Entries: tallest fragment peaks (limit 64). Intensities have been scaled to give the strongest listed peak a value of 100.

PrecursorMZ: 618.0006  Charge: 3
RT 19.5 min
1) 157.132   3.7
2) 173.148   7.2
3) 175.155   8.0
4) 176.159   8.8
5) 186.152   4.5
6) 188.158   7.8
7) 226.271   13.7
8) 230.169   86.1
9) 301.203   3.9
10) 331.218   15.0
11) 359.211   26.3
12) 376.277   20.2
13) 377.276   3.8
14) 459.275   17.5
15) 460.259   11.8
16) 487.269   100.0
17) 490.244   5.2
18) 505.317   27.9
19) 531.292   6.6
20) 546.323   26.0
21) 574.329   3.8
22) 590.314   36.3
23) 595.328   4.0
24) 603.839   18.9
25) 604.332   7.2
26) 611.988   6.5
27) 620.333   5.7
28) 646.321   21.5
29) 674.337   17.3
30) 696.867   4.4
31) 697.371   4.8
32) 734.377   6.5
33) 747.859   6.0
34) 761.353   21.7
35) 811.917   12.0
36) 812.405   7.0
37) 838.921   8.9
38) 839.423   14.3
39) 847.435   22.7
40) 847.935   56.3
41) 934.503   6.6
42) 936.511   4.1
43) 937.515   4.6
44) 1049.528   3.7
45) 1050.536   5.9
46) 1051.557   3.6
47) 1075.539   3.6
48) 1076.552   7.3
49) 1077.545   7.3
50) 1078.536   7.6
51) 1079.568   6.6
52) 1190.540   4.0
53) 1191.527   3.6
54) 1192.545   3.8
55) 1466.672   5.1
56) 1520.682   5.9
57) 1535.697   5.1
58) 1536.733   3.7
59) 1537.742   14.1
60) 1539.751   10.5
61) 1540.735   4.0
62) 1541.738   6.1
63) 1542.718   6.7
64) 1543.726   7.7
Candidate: [+229.1629]-TEADDK[+229.1629]NDEK[+229.1629]
How sure: firm
Calculated mass: 1850.9830 Da | Mass error: -1.6 ppm | Intensity explained: 37% | Taxon: Homo sapiens | Order taken from the database: none
Peak labels: 230.169: intact tag | 331.218: b1 | 376.277: y1 | 460.259: b2 | 505.317: y2 | 531.292: b3 | 546.323: y5^2+ | 595.328: y6-NH3^2+ | 603.839: y6^2+ | 611.988: p-H2O^3+ | 620.333: y3 | 646.321: b4 | 674.337: b8^2+ | 696.867: y8^2+ | 697.371: y8^2+ 13C | 734.377: y4 | 761.353: b5

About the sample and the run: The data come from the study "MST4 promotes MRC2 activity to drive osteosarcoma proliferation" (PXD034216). The sample analysed here came from Homo sapiens. Experimental condition: strain: SaOS-2; material: osteosarcoma cells; tmt mix: MST4 overexpression and empty vector control, three replicates each. Protease used: trypsin. Which instrument and fragmentation? Orbitrap Fusion and HCD.